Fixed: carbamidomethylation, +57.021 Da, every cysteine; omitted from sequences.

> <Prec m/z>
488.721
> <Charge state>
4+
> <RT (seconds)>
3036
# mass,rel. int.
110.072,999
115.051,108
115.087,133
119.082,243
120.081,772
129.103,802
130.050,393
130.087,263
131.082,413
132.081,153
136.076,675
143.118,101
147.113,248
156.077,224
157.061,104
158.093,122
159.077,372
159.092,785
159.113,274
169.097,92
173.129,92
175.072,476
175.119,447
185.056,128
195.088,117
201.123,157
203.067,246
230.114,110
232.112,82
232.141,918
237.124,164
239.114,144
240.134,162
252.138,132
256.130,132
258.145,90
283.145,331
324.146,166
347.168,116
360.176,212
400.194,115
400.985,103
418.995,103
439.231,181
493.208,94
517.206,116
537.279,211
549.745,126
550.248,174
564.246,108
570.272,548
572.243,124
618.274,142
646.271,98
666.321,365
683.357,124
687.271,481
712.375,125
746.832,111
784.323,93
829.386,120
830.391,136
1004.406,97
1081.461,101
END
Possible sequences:
1) DSVSAAWHTYDTDRDGR - 99%
PTMs: none | Share of listed intensity explained: 40% | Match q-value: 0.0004 | Protein match: Reticulocalbin-3 (Rcn3, Q8BH97) | Residues: 116-132 | Taxon: Mus musculus | Measured neutral mass: 1950.855 Da | Order taken from the database: D1-S2, V3-A5, A6-W7, T9-D11, T12-D13
Ions assigned:
imm. H	110.072
imm. Y	136.076
y1-NH3	158.093
imm. W	159.092
a2	175.072
y1	175.119
b2-H2O	185.056
b2	203.067
internal-SAA	230.114
y2	232.141
internal-VSA-H2O	240.134
y4++	252.138
internal-VSA	258.145
y3	347.168
y6++	360.176
internal-HTYD	517.206
y9++	549.745
y10++	618.274
y12++	746.832
y9-NH3	1081.461

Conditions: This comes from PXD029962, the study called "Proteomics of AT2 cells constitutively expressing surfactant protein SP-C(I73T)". Species sampled: Mus musculus. Conditions of this sample: strain: C57BL/6J; material: isolated lung alveolar type 2 cells; genotype: Sftpc I73T knock-in with Emc3 deletion in AT2 cells (I73T/CreERT;Emc3 flox/flox). Proteins were cut into peptides with trypsin. Fragment spectra were generated by HCD and measured on Q Exactive HF.